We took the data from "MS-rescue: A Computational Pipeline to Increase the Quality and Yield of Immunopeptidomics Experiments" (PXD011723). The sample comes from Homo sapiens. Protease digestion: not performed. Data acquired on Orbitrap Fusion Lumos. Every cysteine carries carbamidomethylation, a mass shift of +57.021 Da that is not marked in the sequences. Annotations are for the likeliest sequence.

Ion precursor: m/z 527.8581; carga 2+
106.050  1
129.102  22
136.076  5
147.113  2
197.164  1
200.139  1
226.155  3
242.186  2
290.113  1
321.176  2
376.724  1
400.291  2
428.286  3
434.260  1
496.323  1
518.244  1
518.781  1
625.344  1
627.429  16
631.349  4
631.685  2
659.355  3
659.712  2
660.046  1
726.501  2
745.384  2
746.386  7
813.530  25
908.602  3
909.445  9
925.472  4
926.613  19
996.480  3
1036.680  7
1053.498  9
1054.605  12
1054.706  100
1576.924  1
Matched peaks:
mz,ion
147.113,y(1)
627.429,y(5)
726.501,y(6)
813.530,y(7)
926.613,y(8)
242.186,b(2)
428.286,b(4)
908.602,b(8)
129.102,y(1)-H2O
400.291,a(4)
1054.706,p
Peptide call: KLSVPVRKK
ID confidence: confident, 99%
Other contenders: n/a
PTMs: none | Explained intensity: 68% | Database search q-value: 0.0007 | Protein: Transcriptional regulator ATRX (ATRX, P46100) | Location: 690-698 | Protein's organism: Homo sapiens | Measured neutral mass: 1053.702 Da